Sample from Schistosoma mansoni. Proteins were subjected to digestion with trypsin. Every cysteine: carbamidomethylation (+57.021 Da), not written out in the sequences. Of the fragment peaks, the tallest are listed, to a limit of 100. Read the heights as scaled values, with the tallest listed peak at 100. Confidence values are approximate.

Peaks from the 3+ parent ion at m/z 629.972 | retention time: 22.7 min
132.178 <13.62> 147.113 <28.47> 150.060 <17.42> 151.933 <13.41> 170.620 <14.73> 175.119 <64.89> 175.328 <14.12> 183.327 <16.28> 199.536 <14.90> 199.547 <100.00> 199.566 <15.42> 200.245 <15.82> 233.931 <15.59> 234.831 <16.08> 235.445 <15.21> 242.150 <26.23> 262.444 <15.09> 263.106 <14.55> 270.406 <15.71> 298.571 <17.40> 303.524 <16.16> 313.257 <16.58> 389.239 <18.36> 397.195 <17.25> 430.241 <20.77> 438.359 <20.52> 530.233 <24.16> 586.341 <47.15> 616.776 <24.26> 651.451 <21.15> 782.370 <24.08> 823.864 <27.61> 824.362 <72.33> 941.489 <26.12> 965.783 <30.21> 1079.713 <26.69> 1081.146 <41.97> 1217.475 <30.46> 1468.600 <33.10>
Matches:
#1 LKDAIDCQNEDRPASR (90%)
Chemical formula: C75H126N26O29S; Monoisotopic mass: 1886.8905 Da; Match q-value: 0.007; Protein match: Eukaryotic translation initiation factor 3 subunit E (A0A3Q0KTK9); Protein positions: 191-206; Species: Schistosoma mansoni; Precursor neutral mass: 1886.894 Da; Order not shown by the fragments: L1-K2, D3-D6, C7-D11, P13-S15
Interpreted peaks: 175.119 -> y1, 430.241 -> y4, 586.341 -> y5, 616.776 -> y10²⁺, 823.864 -> y14²⁺